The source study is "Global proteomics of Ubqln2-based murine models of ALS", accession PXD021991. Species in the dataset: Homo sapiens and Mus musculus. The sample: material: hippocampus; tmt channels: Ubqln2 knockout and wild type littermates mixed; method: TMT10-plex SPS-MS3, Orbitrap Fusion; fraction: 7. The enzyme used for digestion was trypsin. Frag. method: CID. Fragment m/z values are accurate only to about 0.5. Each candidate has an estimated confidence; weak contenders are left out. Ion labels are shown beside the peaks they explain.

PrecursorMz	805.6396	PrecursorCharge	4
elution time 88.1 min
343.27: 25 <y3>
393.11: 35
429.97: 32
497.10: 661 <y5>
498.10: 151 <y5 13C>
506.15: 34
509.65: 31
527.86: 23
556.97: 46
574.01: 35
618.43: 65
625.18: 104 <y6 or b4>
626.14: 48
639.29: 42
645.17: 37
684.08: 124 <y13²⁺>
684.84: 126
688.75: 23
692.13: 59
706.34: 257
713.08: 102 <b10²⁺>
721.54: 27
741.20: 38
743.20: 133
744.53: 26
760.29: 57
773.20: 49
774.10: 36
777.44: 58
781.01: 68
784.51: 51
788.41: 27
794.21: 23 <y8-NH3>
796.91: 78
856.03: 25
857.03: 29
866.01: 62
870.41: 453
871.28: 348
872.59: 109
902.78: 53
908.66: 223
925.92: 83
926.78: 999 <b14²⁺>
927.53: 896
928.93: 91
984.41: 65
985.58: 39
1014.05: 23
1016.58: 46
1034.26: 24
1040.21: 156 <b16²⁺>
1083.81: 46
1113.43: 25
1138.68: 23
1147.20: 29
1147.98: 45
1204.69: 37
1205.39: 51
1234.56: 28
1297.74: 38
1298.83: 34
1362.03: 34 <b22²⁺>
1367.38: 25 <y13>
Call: [+229.1629]-AVQPHQQQMFGEELPESQDGEQPGPAR
How sure: 0.99
Not ruled out: nothing close
Mods: a TMT 6/10/11-plex tag on the N-terminus
Chemical formula: C134[13C]4H212N39[15N]O47S
Backbone bonds with an ion: 5 of 26
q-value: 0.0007
Species: Mus musculus
Neutral mass: 3218.529 Da
Residues whose order the peaks leave open: A1-F10, G11-L14, P15-E16, S17-Q22, P23-G24, P25-R27